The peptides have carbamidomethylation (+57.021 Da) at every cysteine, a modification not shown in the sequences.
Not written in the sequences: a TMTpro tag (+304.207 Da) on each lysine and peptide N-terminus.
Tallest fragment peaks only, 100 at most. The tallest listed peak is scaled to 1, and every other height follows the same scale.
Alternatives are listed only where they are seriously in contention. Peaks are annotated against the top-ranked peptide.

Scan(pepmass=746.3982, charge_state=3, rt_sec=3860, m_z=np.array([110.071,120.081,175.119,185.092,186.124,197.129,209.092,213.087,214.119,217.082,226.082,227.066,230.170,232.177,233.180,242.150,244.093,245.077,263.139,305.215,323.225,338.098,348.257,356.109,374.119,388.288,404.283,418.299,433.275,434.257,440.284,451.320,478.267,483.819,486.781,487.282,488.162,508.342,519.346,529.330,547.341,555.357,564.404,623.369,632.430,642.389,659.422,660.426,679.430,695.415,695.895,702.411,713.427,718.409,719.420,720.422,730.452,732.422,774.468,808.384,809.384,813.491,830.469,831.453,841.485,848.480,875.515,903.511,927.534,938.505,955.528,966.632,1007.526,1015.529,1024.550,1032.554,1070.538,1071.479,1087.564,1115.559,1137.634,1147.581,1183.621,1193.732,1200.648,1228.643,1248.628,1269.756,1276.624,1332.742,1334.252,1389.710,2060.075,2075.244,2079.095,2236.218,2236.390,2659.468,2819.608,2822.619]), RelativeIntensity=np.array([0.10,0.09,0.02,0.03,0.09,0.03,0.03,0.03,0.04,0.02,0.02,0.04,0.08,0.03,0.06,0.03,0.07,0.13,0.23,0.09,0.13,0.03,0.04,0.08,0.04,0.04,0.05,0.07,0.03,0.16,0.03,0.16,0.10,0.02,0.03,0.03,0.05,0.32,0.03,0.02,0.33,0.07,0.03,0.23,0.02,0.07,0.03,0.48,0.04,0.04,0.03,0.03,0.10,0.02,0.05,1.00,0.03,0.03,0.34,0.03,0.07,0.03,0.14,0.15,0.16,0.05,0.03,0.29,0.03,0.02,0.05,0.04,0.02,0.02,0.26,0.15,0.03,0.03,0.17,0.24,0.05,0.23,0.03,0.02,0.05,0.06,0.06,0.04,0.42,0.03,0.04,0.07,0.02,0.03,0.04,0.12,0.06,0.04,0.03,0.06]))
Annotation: y1 +K 451.320 | y2 +G 508.342 | y3 +N(deam) 623.369 | y4 +P 720.422 | y5 +Q 848.480 | b1 +E 434.257 | b2 +I 547.341 | b3 +L 660.426 | b4 +N 774.468 | b5 +E 903.511 | b6 +E 1032.554 | b7 +D 1147.581 | b8 +E 1276.624 | b9 +I 1389.710 | y4-H2O 702.411 | y5-NH3 831.453 | b2-H2O 529.330 | b6-NH3 1015.529 | a2 519.346 | a3 632.430 | a5 875.515 | a8 1248.628 | int PN(deam)-CO 185.092 | int PN(deam) 213.087 | int ED-CO 217.082 | int NE-H2O 226.082 | int ED-H2O 227.066 | int IQ 242.150 | int NE 244.093 | int ED 245.077 | int EED-H2O 356.109 | int EED 374.119 | int NEED 488.162 | whole tag 305.215
Putative IDs: {"EILNEEDEIQPN(deam)GK": 0.99}
Formula: C84[13C]14H159N19[15N]4O35 | Matched intensity: 57% | Bonds covered: 13 of 13 | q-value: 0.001 | Protein match: Fatty acid CoA ligase Acsl3 (Acsl3, Q63151) | Neutral mass: 2236.173 Da | Stretches of unproven order: none

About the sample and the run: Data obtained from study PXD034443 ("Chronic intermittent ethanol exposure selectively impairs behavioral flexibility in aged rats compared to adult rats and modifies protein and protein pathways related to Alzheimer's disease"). The sample analysed here came from Rattus norvegicus. The sample: material: hippocampus; time: aged (70 weeks old at start); tmt mix: ethanol gavage and water gavage rats; fraction: 7. enzyme=trypsin. What were the spectra measured on? Q Exactive HF.